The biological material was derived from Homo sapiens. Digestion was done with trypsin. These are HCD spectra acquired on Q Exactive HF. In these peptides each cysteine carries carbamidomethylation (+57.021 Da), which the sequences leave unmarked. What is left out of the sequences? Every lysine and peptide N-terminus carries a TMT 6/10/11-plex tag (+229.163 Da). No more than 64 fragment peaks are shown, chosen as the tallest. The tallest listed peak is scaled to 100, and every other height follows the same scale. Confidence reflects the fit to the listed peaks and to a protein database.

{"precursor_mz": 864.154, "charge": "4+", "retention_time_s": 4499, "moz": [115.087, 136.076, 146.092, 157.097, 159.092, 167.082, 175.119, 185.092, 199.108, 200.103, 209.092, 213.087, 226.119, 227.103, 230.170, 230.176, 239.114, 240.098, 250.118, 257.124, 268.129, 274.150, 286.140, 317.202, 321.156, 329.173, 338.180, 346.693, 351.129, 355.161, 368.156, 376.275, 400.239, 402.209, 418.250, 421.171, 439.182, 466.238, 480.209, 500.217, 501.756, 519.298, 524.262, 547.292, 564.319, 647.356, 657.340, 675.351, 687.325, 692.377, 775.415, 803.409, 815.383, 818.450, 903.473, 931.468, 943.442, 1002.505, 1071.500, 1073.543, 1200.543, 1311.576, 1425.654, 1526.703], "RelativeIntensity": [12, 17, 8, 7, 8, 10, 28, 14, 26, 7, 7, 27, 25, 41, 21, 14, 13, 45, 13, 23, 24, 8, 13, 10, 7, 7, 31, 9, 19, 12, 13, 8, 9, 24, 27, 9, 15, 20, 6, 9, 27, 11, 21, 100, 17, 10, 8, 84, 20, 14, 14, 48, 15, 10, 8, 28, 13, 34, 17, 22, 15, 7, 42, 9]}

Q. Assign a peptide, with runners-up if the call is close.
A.
1. STEQQQAAPEPDPSTMTPQEQQQYWYR [firm]

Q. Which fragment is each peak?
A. 136.076 Imm-Y, 157.097 internal PS-CO, 159.092 Imm-W, 167.082 internal PS-H2O, 175.119 y1, 185.092 internal PS, 199.108 internal TP, 200.103 internal QA, 209.092 internal PE-H2O, 213.087 internal PD, 226.119 internal PQ, 227.103 internal PE, 230.170 intact tag, 257.124 internal QQ, 268.129 internal PST-H2O, 286.140 internal PST, 317.202 b1, 321.156 y2-NH3, 338.180 y2, 355.161 internal PQE, 400.239 b2-H2O, 418.250 b2, 439.182 internal PEPD, 519.298 a3, 524.262 y3, 547.292 b3, 647.356 a4, 657.340 b4-H2O, 675.351 b4, 687.325 y4, 775.415 a5, 803.409 b5, 815.383 y5, 903.473 a6, 931.468 b6, 943.442 y6, 1002.505 b7, 1071.500 y7, 1073.543 b8, 1200.543 y8, 1311.576 y9-NH3, 1425.654 y10, 1526.703 y11